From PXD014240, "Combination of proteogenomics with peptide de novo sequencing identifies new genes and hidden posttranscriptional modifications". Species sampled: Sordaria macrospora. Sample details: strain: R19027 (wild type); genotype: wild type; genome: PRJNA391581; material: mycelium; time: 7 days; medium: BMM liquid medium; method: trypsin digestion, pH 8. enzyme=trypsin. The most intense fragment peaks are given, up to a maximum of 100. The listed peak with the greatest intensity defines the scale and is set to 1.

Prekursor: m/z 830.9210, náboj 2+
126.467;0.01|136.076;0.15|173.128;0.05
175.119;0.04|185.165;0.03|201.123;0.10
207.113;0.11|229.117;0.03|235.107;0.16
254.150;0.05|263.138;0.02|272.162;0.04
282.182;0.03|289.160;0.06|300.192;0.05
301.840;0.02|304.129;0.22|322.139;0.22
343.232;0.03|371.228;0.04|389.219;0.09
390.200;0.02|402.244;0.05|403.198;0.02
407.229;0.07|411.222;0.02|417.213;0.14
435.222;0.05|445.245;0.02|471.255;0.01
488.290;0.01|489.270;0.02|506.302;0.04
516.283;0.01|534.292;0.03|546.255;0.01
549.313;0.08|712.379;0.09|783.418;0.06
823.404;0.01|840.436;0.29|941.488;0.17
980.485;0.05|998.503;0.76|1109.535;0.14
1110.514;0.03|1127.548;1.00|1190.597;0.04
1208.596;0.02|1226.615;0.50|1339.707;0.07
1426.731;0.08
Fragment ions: 175.12: y1+, 289.16: y2+, 402.24: y3+, 549.31: y4+, 712.38: y5+, 783.42: y6+, 840.44: y7+, 941.49: y8+, 998.50: y9+, 1127.55: y10+, 1226.62: y11+, 1339.71: y12+, 1426.73: y13+, 235.11: b2+, 322.14: b3+, 435.22: b4+, 534.29: b5+, 823.40: y7-NH3+, 980.49: y9-H2O+, 1109.54: y10-H2O+, 1110.51: y10-NH3+, 1208.60: y11-H2O+, 304.13: b3-H2O+, 417.21: b4-H2O+, 516.28: b5-H2O+, 207.11: a2+, 407.23: a4+, 173.13: int SL-CO, 201.12: int SL, 229.12: int VE, 254.15: int ASL-H2O, 272.16: int ASL, 282.18: int SLV-H2O, 300.19: int SLV, 371.23: int ASLV, 136.08: imm Y
Top hit: YASLVEGTGAYFLNR
Match confidence: 99%
Runners-up: none
Modified residues: none
Molecular formula: C76H113N19O23
Theoretical neutral mass: 1659.8257 Da
Error: +1.1 ppm
Share of listed intensity explained: 93%
Bonds covered: 13 of 14
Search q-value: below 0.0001
Residues whose order the peaks leave open: Y1-A2